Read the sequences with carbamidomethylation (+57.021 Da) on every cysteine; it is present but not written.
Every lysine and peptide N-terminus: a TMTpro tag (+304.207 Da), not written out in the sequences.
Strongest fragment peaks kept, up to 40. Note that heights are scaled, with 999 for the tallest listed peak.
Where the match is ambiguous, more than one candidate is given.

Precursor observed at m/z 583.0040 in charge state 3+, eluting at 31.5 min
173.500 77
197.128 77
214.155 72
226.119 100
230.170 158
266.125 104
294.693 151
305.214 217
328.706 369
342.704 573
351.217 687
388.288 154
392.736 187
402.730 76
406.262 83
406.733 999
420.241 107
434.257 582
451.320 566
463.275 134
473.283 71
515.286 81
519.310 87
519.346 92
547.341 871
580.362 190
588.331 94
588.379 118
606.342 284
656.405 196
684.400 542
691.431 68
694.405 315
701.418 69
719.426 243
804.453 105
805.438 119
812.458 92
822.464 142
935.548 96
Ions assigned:
451.320 y1 +K
580.362 y2 +E
694.405 y3 +N
822.464 y4 +Q
935.548 y5 +L
434.257 b1 +E
547.341 b2 +L
684.400 b3 +H
342.704 b3^2
812.458 b4 +Q
406.733 b4^2
463.275 b5^2 +L
804.453 y4-H2O
805.438 y4-NH3
402.730 y4-H2O^2
406.262 a1
519.346 a2
656.405 a3
266.125 int. HQ
305.214 whole tag
Candidate: ELHQLQNEK (prob. 99%)
Calculated mass: 1745.9921 Da
Cleavages seen: 8 of 8
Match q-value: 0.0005
From protein: STE20-like serine/threonine-protein kinase (Slk, O08815)
Protein positions: 1112-1120
Protein's organism: Rattus norvegicus
Measured neutral mass: 1745.990 Da

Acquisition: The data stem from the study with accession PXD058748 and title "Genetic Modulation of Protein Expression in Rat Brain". Species of origin: Rattus norvegicus. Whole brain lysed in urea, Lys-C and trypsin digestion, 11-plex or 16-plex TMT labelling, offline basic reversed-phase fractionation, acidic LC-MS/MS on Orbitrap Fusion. Protease for the digest: trypsin. Spectra from Orbitrap Fusion, fragmentation method HCD.